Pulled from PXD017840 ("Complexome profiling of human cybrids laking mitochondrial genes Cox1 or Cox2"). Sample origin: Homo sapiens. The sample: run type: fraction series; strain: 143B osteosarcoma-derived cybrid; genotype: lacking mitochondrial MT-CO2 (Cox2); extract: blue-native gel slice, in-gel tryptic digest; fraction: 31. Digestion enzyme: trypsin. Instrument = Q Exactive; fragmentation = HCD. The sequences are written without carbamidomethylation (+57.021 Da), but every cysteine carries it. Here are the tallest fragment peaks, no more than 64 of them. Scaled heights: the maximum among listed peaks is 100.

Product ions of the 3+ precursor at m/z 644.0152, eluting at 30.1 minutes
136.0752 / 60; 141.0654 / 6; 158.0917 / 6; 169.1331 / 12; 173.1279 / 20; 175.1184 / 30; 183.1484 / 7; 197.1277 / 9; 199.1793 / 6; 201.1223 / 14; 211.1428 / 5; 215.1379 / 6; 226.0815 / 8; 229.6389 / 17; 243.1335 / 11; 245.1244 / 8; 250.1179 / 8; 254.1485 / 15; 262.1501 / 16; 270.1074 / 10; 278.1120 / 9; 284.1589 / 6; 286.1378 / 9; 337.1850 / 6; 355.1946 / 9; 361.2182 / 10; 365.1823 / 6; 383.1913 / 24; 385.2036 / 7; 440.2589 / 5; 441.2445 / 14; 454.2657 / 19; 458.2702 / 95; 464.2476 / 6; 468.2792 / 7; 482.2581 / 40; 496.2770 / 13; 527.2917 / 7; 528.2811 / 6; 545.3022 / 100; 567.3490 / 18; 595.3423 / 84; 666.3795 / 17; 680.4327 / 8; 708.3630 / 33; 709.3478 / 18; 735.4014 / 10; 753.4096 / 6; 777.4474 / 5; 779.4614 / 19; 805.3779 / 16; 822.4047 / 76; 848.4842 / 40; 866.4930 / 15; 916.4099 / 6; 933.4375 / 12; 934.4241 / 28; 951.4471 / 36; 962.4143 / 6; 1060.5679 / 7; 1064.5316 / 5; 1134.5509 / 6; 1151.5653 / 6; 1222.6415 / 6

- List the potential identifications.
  {"LPN[+0.9840]GLVIASLENYSPVSR": "95%"}

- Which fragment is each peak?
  {"y1 +R": 175.1184, "y2 +S": 262.1501, "y3 +V": 361.2182, "y4 +P": 458.2702, "y4²⁺": 229.6389, "y5 +S": 545.3022, "y6 +Y": 708.3630, "y7 +N": 822.4047, "y8 +E": 951.4471, "y9 +L": 1064.5316, "y10 +S": 1151.5653, "b2 +LP": 211.1428, "b4 +N[+0.9840]G": 383.1913, "b5 +L": 496.2770, "b6 +V": 595.3423, "b8 +IA": 779.4614, "b9 +S": 866.4930, "y1-NH3": 158.0917, "y2-NH3": 245.1244, "y4-H2O": 440.2589, "y4-NH3": 441.2445, "y5-H2O": 527.2917, "y5-NH3": 528.2811, "y7-NH3": 805.3779, "y8-H2O": 933.4375, "y8-NH3": 934.4241, "b4-H2O": 365.1823, "b9-H2O": 848.4842, "a2": 183.1484, "a4": 355.1946, "a5": 468.2792, "a6": 567.3490, "internal-PV-CO": 169.1331, "internal-SL-CO": 173.1279, "internal-PV": 197.1277, "internal-SL": 201.1223, "internal-LE-CO": 215.1379, "internal-LE": 243.1335, "internal-NY-CO": 250.1179, "internal-PN[+0.9840]G": 270.1074, "internal-NY": 278.1120, "internal-SPV": 284.1589, "internal-N[+0.9840]GL": 286.1378, "internal-N[+0.9840]GLV": 385.2036, "internal-PN[+0.9840]GLV": 482.2581, "immonium Y": 136.0752}